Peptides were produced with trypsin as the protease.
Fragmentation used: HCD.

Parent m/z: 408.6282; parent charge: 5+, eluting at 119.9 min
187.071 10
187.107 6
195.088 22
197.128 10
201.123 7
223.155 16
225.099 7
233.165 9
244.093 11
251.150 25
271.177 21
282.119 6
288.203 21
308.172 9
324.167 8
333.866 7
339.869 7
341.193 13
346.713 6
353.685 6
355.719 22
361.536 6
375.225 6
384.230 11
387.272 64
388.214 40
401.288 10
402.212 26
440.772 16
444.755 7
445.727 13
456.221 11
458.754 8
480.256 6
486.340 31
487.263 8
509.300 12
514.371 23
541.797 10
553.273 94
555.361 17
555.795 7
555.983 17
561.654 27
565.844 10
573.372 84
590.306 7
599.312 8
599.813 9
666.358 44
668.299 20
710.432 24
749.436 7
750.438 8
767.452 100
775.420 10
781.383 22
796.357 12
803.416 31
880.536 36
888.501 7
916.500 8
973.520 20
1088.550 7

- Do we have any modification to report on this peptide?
  No, there is none to report.

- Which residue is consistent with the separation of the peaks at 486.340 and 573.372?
  The gap equals 87.032 and corresponds to serine (S), which has a residue mass of 87.032.

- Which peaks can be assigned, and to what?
  767.45 -> y7, 553.27 -> int PSRPD, 573.37 -> y5, 387.27 -> y3, 666.36 -> int PSRPDL, 880.54 -> y8, 486.34 -> y4, 561.65 -> y15^3, 251.15 -> int LH, 710.43 -> y6, 355.72 -> y6^2, 195.09 -> int GH, 288.20 -> y2, 271.18 -> y2-NH3, 555.36 -> y5-H2O, 223.16 -> int LH-CO, 440.77 -> y8^2, 341.19 -> int PSR, 509.30 -> y9^2, 384.23 -> y7^2, 456.22 -> int DPSR, 244.09 -> int GAD, 187.07 -> int AD, 565.84 -> y10^2, 308.17 -> int HLG, 324.17 -> int HSV, 225.10 -> int HS, 339.87 -> y9^3, 749.44 -> y7-H2O, 346.71 -> y6-H2O^2, 375.23 -> y7-H2O^2, 187.11 -> int SV, 282.12 -> int GHS

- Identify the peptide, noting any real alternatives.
    LGADPSRPDLHLGHSVVLR, 99%

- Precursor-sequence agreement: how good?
  The calculated m/z equals 408.6287; accordingly, the error equals -1.3 ppm.

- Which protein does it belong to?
  Tyrosine--tRNA ligase (tyrS, Q8KEW9), residues 44 to 62.

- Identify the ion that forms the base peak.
  m/z 767.452 is due to y7, that is, the last 7 residues (GHSVVLR), charge 1+.